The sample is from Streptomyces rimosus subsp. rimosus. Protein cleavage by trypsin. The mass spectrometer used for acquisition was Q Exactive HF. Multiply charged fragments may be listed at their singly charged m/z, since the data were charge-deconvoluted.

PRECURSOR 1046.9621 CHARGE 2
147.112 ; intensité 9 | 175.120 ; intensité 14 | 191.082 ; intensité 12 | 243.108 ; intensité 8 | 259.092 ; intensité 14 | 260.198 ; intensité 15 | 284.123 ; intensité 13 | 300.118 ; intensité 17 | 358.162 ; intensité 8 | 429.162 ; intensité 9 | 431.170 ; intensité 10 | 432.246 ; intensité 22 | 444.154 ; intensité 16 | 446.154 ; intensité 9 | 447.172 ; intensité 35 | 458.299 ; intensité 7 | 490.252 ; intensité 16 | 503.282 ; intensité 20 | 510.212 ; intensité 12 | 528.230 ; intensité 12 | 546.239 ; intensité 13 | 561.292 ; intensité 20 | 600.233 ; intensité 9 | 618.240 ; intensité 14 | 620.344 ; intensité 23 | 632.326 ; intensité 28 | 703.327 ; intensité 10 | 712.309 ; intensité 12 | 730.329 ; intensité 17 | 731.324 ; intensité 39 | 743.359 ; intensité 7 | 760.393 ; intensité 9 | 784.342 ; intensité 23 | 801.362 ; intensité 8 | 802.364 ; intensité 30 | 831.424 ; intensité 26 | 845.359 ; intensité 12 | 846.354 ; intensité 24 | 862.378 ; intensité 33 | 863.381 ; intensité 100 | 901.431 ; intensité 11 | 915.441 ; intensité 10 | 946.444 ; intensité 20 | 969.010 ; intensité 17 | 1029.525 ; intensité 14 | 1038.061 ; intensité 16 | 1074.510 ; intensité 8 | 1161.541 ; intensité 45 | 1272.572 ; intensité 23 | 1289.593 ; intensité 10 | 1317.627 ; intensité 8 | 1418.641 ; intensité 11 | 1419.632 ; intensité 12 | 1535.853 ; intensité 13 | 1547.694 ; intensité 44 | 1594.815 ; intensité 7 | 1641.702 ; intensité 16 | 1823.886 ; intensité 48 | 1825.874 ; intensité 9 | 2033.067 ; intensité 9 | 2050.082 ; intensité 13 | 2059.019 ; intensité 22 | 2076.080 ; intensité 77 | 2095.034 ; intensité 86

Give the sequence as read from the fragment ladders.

Precursor m/z 1046.9621, charge 2+, neutral mass 2091.910 Da.

The y series goes from the C-terminus, and its starting value is water plus a proton (19.018):
y1 147.112: +128.094 = K
y2 260.198: +113.086 = L/I
y4 490.252: +230.054 = a gap consistent with D + D
y5 561.292: +71.040 = A
y6 632.326: +71.034 = A
y7 760.393: +128.067 = Q
y8 831.424: +71.031 = A
y9 946.444: +115.020 = D
y10 1074.510: +128.066 = Q
y11 1161.541: +87.031 = S
y12 1289.593: +128.052 = Q
y13 1418.641: +129.048 = E
y14 1547.694: +129.053 = E
Between the last y ion and the whole peptide (MH+): 545.22 = an unresolved gap

The b-ion series, read from the N-terminus, with a start of 1.007 (one proton):
b ion 447.172: +446.165 = an unresolved gap
b ion 546.239: +99.067 = V

The steps fix [446.165]VEEQSQDAQAA[230.054]LK, where a mass stands for residues that they leave open. I and L are not distinguished.

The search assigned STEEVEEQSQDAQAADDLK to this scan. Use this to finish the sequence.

Gap 446.165 -> STEE (446.165)
Gap 230.054 -> DD (230.054)
Total: 2091.908 Da calculated, 2091.910 Da from the precursor.

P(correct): 99%
Ions assigned:
1161.541,y11
1547.694,y14
447.172,b4
632.326,y6
831.424,y8
1272.572,y12-NH3
561.292,y5
946.444,y9
300.118,b3-H2O
490.252,y4
260.198,y2
546.239,b5
528.230,b5-H2O
1418.641,y13
1289.593,y12
147.112,y1
760.393,y7
429.162,b4-H2O
358.162,internal-EEV
1074.510,y10
743.359,y7-NH3